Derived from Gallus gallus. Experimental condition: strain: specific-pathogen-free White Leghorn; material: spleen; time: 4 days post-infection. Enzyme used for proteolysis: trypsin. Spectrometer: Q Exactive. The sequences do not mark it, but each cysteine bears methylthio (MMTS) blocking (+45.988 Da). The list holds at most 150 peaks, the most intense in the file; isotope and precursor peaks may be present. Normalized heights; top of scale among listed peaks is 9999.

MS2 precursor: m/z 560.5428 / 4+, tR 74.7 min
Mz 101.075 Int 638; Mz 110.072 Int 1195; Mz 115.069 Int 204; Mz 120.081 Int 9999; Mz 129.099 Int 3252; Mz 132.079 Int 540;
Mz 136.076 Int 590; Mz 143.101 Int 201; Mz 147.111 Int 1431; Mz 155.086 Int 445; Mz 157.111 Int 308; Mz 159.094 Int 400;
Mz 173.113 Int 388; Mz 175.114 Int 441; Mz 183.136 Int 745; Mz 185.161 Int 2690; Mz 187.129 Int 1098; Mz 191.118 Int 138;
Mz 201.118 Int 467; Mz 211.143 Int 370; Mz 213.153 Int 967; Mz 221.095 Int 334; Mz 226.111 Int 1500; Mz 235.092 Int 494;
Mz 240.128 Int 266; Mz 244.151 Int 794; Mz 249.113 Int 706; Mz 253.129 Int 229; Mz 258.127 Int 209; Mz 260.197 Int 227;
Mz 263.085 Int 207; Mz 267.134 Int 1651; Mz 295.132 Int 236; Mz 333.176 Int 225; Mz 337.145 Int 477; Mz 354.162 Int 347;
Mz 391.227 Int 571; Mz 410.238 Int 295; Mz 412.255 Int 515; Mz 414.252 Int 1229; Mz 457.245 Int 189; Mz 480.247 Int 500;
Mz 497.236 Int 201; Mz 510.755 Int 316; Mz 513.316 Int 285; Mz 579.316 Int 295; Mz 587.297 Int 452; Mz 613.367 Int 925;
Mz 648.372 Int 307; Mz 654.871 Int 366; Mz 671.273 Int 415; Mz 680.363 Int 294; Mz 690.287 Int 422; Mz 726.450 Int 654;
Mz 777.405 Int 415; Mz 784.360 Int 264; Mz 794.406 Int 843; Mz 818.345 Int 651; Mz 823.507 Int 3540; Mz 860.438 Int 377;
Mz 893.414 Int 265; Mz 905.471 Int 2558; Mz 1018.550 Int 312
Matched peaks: 147.11 y1 +K; 260.20 y2 +L; 613.37 y6; 726.45 y7 +L; 823.51 y8 +P; 412.26 y8++; 654.87 y12++; 690.29 b5; 818.35 b6 +Q; 410.24 internal-PLAQ; 110.07 imm. H; 120.08 imm. F
First choice: FFEHEQLNENKPLAQGPLK (high, 90%)
Modified residues: none | Elemental formula: C102H155N27O30 | Precursor error: -0.5 ppm | Explained intensity: 39% | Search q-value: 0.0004 | Protein match: 5'-nucleotidase, cytosolic IB (NT5C1B, F1NV37) | Position in protein: 231-249 | Organism: Gallus gallus | Observed mass: 2238.142 Da